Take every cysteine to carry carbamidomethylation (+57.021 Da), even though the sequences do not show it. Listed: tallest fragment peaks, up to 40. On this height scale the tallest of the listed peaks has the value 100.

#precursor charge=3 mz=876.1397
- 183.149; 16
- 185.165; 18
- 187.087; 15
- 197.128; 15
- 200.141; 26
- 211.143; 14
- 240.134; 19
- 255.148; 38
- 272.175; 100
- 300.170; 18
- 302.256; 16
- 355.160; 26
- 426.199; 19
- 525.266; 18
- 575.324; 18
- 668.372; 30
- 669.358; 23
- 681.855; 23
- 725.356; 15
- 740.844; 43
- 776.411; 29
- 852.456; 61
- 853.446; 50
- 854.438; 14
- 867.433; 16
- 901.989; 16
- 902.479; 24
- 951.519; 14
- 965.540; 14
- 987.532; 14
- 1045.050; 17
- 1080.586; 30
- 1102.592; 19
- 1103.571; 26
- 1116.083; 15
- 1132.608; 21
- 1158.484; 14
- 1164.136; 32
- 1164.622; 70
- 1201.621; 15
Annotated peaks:
240.13  PAA internal
272.18  a2
300.17  b2
355.16  PAAD internal
426.20  PAADA internal
525.27  PAADAV internal
668.37  y6
725.36  b7
852.46  y8
901.99  y16(2+)
951.52  y17(2+)
965.54  y9
1102.59  y10
1132.61  b21-NH3(2+)
1164.14  y22(2+)
First choice: WLPAADAVLEM(+15.99)IVVHLPSPPQAQK
Certainty: strong, 90%
Mods: oxidation on M11
Formula: C121H192N30O33S
Theoretical neutral mass: 2625.3989 Da
Error: -0.6 ppm
Matched intensity: 41%
Organism: Ectocarpus siliculosus
Neutral mass: 2625.397 Da

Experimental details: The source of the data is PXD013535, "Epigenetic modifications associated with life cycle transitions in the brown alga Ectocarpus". Source species: Ectocarpus siliculosus. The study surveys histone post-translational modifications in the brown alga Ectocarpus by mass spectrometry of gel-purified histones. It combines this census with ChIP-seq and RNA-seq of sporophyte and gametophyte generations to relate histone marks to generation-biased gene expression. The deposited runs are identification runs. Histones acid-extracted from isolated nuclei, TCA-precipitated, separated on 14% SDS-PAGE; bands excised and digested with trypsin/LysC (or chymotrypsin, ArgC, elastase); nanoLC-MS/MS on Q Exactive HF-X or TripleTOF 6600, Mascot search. Sample details: strain: Ec32; material: histones from isolated nuclei; extract: acid-extracted histones, SDS-PAGE gel band, protease digest. The sample was digested using trypsin. For these measurements the instrument was Q Exactive HF-X and fragmentation was done by HCD.